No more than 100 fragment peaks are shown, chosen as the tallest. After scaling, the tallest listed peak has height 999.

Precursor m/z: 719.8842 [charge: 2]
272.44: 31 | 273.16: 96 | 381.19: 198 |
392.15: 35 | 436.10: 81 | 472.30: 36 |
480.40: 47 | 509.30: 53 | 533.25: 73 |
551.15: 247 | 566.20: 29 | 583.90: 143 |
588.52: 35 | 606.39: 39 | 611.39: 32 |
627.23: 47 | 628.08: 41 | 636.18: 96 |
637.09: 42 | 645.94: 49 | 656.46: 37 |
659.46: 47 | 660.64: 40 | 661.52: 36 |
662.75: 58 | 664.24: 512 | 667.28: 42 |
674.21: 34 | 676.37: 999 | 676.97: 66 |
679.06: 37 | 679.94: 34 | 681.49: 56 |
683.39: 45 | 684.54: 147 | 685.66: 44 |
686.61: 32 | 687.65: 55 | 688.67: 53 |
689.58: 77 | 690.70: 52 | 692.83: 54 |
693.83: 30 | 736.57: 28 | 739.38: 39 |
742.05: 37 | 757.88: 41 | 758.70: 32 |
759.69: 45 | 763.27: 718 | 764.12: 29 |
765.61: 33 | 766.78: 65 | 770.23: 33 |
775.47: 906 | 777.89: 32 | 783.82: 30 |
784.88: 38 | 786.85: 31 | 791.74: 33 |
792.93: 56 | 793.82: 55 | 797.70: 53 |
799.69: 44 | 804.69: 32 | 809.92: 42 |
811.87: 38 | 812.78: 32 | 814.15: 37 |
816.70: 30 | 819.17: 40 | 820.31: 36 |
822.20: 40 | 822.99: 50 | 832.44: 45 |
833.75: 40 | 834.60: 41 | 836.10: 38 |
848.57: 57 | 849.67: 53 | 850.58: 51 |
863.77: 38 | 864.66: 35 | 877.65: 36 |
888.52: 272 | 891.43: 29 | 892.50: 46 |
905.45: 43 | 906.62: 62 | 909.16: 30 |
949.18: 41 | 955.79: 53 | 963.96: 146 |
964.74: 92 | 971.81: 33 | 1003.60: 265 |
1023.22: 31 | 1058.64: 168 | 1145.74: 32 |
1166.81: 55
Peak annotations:
- y3, 381.19
- y6, 676.37
- y7, 775.47
- y8, 888.52
- y9, 1003.60
- y10(2+), 583.90
- b2, 273.16
- b3, 436.10
- b4, 551.15
- b5, 664.24
- b6, 763.27
- b9, 1058.64
- b4-H2O, 533.25
- a5, 636.18
- b6 13C, 764.12
Match: [Formyl]-MLYDIVPVVSFK 0.90
Modified residues: formylation on the N-terminus; Formula: C69H107N13O18S; Calculated mass: 1437.7578 Da; Precursor error: -2.7 ppm; Bond coverage: 6 of 11; Neutral mass: 1437.754 Da

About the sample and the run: The study covers Mus musculus and Rattus norvegicus. Protease: trypsin. Fragmentation technique: CID. Fragment m/z values are accurate only to about 0.5.